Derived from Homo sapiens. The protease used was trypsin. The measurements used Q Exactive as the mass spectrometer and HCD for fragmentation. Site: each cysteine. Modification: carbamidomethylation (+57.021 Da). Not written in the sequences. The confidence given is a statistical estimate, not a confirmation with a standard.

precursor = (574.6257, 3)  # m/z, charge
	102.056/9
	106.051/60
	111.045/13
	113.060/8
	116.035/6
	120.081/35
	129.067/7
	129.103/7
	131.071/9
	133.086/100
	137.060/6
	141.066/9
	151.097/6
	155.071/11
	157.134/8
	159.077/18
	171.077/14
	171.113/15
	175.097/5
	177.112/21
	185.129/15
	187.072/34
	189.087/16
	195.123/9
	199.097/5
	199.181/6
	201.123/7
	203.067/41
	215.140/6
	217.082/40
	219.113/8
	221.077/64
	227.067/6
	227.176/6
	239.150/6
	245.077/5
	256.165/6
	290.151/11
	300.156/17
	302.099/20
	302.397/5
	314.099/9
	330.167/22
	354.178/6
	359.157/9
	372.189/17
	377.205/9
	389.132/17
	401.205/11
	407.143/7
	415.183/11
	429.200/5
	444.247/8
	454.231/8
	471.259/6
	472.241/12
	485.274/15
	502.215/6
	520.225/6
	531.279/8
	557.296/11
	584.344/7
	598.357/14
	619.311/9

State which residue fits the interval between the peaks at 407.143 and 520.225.
The step is 113.082; leucine or isoleucine (L/I) has residue mass 113.084 and matches it.

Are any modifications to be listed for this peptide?
Yes, the peptide has a diglycine remnant of ubiquitin on K8.

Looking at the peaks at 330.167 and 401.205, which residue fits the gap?
They sit 71.038 apart, and that matches alanine (A) (residue mass 71.037).

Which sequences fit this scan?
TDIAAFVK[GG]EILGEDS
P(correct): 99%
Lower-ranked matches: -

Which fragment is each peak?
m/z 221.077: y(2)+
m/z 106.051: y(1)+
m/z 203.067: y(2)-H2O+
m/z 217.082: b(2)+
m/z 120.081: immonium F
m/z 330.167: b(3)+
m/z 302.099: internal GED
m/z 300.156: internal DIA
m/z 389.132: y(4)-H2O+
m/z 189.087: a(2)+
m/z 485.274: internal K[GG]EI
m/z 598.357: internal K[GG]EIL
m/z 472.241: b(5)+
m/z 415.183: internal LGED
m/z 401.205: b(4)+
m/z 290.151: internal AAF
m/z 102.056: immonium E
m/z 619.311: b(6)+
m/z 454.231: b(5)-H2O+
m/z 444.247: a(5)+
m/z 584.344: internal VK[GG]EI
m/z 407.143: y(4)+
m/z 520.225: y(5)+
m/z 502.215: y(5)-H2O+
m/z 256.165: internal IAA
m/z 471.259: internal VK[GG]E

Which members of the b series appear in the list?
b2, b3, b4, b5 and b6.

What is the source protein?
Dual specificity mitogen-activated protein kinase kinase 3 (MAP2K3, P46734), residues 333 to 347.